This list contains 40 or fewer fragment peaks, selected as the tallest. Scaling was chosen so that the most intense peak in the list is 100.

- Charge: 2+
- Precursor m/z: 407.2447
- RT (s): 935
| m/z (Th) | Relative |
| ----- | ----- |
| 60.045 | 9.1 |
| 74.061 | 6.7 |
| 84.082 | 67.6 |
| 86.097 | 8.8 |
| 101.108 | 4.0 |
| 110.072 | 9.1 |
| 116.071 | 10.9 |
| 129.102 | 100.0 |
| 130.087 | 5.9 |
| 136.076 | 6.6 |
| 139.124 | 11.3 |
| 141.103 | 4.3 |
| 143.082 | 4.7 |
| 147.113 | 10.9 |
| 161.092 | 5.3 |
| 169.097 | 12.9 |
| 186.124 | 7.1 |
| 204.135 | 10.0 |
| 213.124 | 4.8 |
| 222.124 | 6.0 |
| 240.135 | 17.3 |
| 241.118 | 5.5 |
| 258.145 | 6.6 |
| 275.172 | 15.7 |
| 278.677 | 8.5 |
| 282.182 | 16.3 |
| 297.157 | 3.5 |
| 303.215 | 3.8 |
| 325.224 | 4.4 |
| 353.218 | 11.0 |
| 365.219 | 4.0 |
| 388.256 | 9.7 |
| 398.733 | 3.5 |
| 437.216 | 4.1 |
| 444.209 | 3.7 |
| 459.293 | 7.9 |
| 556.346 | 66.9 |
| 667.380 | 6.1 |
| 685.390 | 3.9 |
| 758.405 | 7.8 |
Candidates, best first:
* KEPALAGK, 99%
Formula: C36H64N10O11; Bonds covered: 7 of 7; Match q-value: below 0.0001; From protein: Protein translocase subunit SecD (secD, A0A0B7H0V4); Measured neutral mass: 812.475 Da; Order not shown by the fragments: none
Assignments: 147.11 = y1 | 204.14 = y2 | 275.17 = y3 | 388.26 = y4 | 459.29 = y5 | 556.35 = y6 | 278.68 = y6 2+ | 685.39 = y7 | 258.15 = b2 | 667.38 = b7 | 129.10 = y1-H2O | 130.09 = y1-NH3 | 186.12 = y2-H2O | 240.14 = b2-H2O | 241.12 = b2-NH3 | 101.11 = a1 | 398.73 = parent-NH3 2+ | 282.18 = internal PAL | 353.22 = internal PALA | 84.08 = Imm-K-NH3 | 86.10 = Imm-L/I

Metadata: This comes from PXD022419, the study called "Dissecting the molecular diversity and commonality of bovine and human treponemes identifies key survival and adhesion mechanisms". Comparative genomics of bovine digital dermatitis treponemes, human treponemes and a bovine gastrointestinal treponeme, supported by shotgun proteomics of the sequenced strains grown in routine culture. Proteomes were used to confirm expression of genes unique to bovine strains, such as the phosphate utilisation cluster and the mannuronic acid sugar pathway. Sample conditions: organism: Treponema phagedenis; material: cell pellet. Cleavage enzyme: trypsin. Spectra from Q Exactive.